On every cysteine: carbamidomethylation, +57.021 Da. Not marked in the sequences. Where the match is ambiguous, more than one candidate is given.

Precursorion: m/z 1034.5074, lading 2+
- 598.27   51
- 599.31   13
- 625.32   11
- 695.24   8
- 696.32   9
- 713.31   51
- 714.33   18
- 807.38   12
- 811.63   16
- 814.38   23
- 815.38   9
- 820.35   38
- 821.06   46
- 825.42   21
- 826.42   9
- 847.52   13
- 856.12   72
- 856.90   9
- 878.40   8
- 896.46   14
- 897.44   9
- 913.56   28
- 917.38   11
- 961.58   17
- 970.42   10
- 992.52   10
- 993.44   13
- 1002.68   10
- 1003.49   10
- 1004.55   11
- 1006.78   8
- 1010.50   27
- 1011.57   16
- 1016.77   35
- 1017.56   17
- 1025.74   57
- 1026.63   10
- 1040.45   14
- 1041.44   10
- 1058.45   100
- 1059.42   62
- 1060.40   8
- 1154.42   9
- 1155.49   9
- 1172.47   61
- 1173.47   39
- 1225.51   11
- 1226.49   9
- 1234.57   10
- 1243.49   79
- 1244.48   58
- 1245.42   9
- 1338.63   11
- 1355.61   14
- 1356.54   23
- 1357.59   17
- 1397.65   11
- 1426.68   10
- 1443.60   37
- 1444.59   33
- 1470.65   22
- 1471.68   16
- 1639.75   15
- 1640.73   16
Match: LEDAPVSIANPFTN[Deamidated]GHQEK, probable
PTMs: deamidation on N14
Formula: C90H138N24O32
Error: +4.5 ppm
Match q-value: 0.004
Neutral mass: 2067.000 Da
Order not shown by the fragments: L1-E2, P5-V6, P11-F12, G15-K19
Fragment matches: 598.27 y5; 599.31 y5 isotope; 625.32 b6; 695.24 y6-H2O; 713.31 y6; 714.33 y6 isotope; 807.38 b8-H2O; 814.38 y7; 815.38 y7 isotope; 820.35 y15++; 825.42 b8; 826.42 b8 isotope; 856.12 y16++; 878.40 b9-H2O; 896.46 b9; 897.44 b9 isotope; 913.56 y17++; 961.58 b18++ or y8; 992.52 b10-H2O; 993.44 b10-NH3; 1010.50 b10; 1011.57 b10 isotope; 1025.74 prec-H2O++; 1040.45 y9-H2O; 1058.45 y9; 1059.42 y9 isotope; 1155.49 y10-NH3; 1172.47 y10; 1173.47 y10 isotope; 1225.51 y11-H2O; 1243.49 y11; 1244.48 y11 isotope; 1338.63 b13-NH3 or y12-H2O; 1355.61 b13; 1356.54 y12; 1357.59 y12 isotope; 1426.68 y13-NH3; 1443.60 y13; 1444.59 y13 isotope; 1470.65 b14; 1471.68 b14 isotope; 1639.75 y15; 1640.73 y15 isotope

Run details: Sample conditions: run type: standard; material: synthetic tryptic peptide pool. Instrument: Orbitrap Fusion ETD; fragmentation: CID. Fragment m/z values are accurate only to about 0.5. The sample consists of synthetic peptides.